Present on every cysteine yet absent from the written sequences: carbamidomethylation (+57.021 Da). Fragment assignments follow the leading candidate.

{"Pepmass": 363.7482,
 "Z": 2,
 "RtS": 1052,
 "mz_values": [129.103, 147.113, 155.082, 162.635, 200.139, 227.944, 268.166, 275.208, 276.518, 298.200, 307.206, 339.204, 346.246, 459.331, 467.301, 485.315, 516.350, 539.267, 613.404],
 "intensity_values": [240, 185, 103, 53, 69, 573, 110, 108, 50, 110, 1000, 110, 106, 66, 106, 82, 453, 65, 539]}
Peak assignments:
  147.11 y(1)
  275.21 y(2)
  346.25 y(3)
  459.33 y(4)
  516.35 y(5)
  613.40 y(6)
  307.21 y(6)(2+)
  268.17 b(3)
  129.10 y(1)-H2O
  155.08 internal-PG
  200.14 internal-AK
  339.20 internal-PGIA
  467.30 internal-PGIAK
Likeliest peptide: LPGIAKK
Confidence: 99%
PTMs: none | Elemental formula: C34H63N9O8 | Error: +2.6 ppm | Explained intensity: 77% | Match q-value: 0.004 | Precursor neutral mass: 725.482 Da

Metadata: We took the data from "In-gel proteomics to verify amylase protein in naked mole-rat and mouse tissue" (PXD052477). Species in the dataset: Mus musculus and Heterocephalus glaber. Conditions of this sample: extract: in-gel tryptic digest. Digest: trypsin. The measurements used Orbitrap Exploris 480 as the mass spectrometer and HCD for fragmentation.